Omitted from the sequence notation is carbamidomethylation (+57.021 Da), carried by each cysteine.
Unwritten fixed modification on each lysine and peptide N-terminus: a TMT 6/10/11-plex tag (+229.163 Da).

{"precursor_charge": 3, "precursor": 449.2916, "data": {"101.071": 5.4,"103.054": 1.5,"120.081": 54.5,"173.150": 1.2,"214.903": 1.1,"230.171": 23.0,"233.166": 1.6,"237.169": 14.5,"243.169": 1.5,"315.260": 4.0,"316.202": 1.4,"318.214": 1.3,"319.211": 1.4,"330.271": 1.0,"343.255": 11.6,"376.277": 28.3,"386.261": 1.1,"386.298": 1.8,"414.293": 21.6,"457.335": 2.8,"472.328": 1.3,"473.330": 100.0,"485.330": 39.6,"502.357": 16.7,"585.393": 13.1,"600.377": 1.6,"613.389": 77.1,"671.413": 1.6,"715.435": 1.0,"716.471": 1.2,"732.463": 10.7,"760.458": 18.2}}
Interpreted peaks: y1 +K (376.277), y2 +P (473.330), y2(2+) (237.169), b1 +L (343.255), b2 +A (414.293), b3 +A (485.330), b4 +Q (613.389), b5 +F (760.458), a1 (315.260), a2 (386.298), a3 (457.335), a4 (585.393), a5 (732.463), imm. Q (101.071), imm. F (120.081), cleaved tag (230.171)
ID: LAAQFIPK, probability 0.99
Modified residues: only the fixed ones
Monoisotopic mass: 1344.8535 Da
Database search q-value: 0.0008
Source protein: Apoptosis inhibitor 5 (API5, Q9BZZ5)
Position in protein: 44-51
Protein's organism: Homo sapiens
Observed mass: 1344.853 Da

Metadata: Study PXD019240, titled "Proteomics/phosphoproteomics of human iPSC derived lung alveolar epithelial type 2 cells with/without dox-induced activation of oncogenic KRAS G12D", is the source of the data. Sample from Homo sapiens. Sample details: strain: iPSC line with NKX2-1 GFP and SFTPC tdTomato reporters; material: iPSC-derived alveolar epithelial type 2 cells; genotype: doxycycline-inducible KRAS G12D in AAVS1; extract: whole proteome; tmt mix: doxycycline vs vehicle. The sample was digested using trypsin. Run on Q Exactive HF-X. Fragment peaks have been charge-reduced to 1+ wherever their charge could be determined.